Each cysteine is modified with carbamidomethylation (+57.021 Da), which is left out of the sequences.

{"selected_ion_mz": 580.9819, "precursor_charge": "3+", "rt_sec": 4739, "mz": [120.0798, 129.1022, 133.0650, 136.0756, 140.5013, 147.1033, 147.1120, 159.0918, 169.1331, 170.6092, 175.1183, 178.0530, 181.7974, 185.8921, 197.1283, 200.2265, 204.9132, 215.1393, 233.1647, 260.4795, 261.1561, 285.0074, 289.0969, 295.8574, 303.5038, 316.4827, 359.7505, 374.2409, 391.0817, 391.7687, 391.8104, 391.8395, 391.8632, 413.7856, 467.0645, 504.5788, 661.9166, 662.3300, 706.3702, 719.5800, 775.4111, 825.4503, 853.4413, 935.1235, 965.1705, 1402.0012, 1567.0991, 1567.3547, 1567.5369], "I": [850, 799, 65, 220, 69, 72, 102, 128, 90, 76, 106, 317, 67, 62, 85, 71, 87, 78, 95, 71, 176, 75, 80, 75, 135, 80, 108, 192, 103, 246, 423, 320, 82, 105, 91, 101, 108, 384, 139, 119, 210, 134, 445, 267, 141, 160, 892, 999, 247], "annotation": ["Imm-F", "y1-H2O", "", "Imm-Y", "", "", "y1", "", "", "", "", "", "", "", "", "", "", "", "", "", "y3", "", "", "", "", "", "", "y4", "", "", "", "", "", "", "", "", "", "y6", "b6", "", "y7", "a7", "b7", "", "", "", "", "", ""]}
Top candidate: MRYLAAFLLCQLGGK
ID confidence: 99%
Close rivals: n/a
Molecular formula: C79H129N21O19S2; Monoisotopic mass: 1739.9215 Da; Backbone bonds with an ion: 7 of 14; From protein: Large ribosomal subunit protein P2 (G4VFI4); Taxon: Schistosoma mansoni; Measured neutral mass: 1739.924 Da

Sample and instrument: Sampled organism(s): Schistosoma mansoni. Sample details: material: esophageal fragment; time: adult, 45 days after mouse infection. Proteins were subjected to digestion with trypsin.